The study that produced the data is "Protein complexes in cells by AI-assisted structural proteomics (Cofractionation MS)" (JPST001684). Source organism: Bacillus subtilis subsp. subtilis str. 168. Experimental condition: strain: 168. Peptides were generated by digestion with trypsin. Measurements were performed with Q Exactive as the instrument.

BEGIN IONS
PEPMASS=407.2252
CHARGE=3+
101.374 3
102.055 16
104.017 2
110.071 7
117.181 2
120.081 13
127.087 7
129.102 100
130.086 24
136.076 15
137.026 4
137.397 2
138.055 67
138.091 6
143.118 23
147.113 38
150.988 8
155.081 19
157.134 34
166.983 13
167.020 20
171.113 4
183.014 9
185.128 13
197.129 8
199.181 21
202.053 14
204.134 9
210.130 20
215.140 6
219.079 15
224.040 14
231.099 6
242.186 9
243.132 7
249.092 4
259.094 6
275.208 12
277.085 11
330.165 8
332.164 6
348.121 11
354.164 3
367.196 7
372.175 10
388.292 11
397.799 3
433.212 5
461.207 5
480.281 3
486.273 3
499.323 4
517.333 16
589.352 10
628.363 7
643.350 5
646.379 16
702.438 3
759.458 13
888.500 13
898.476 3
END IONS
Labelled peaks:
m/z 147.113: y1+ +K
m/z 275.208: y2+ +K
m/z 388.292: y3+ +L
m/z 517.333: y4+ +E
m/z 646.379: y5+ +E
m/z 759.458: y6+ +I
m/z 888.500: y7+ +E
m/z 185.128: b2+ +IA
m/z 332.164: b3+ +M[Oxidation]
m/z 461.207: b4+ +E
m/z 129.102: y1-H2O+
m/z 130.086: y1-NH3+
m/z 499.323: y4-H2O+
m/z 628.363: y5-H2O+
m/z 157.134: a2+
m/z 433.212: a4+
m/z 348.121: AM[Oxidation]E internal
m/z 354.164: EIE-H2O internal
m/z 372.175: EIE internal
m/z 102.055: Imm-E
Peptide: IAM[Oxidation]EIEELKK
P(correct): 99%
Mods: oxidation on M3
Calculated monoisotopic mass: 1218.6530 Da
Mass error: +0.7 ppm
Matched intensity: 46%
Backbone bonds with an ion: 8 of 9
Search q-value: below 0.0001
Taxon: Bacillus subtilis
Stretches of unproven order: I1-A2